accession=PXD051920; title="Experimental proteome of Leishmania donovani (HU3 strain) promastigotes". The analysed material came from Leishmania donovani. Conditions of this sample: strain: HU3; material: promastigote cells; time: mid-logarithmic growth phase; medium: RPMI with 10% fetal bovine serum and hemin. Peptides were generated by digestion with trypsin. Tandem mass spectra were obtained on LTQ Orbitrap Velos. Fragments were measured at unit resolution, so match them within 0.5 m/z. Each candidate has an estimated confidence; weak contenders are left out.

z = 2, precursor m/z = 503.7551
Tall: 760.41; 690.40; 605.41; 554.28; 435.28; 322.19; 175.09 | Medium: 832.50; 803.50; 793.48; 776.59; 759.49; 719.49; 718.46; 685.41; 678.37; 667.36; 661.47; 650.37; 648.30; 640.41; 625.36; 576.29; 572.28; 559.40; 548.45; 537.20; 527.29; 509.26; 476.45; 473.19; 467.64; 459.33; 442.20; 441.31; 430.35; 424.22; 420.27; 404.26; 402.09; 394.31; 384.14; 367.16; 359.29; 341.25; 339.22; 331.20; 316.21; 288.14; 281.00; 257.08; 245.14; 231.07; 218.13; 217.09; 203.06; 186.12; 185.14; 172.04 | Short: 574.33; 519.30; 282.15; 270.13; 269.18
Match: DN[Deamidated]GNGLLFR, 95%
Mods: deamidation on N2
Elemental formula: C43H67N13O15
Monoisotopic mass: 1005.4880 Da
Error: +7.6 ppm
Explained intensity: 53%
Order not fixed by the main ion series: D1-N2
Annotated peaks:
175.09  y1
203.06  a2
231.07  b2
288.14  b3
322.19  y2
384.14  b4-H2O
402.09  b4
435.28  y3
441.31  b5-H2O
442.20  b5-NH3
459.33  b5
548.45  y4
554.28  b6-H2O
572.28  b6
605.41  y5
667.36  b7-H2O
685.41  b7
719.49  y6
759.49  y7-NH3
776.59  y7
832.50  b8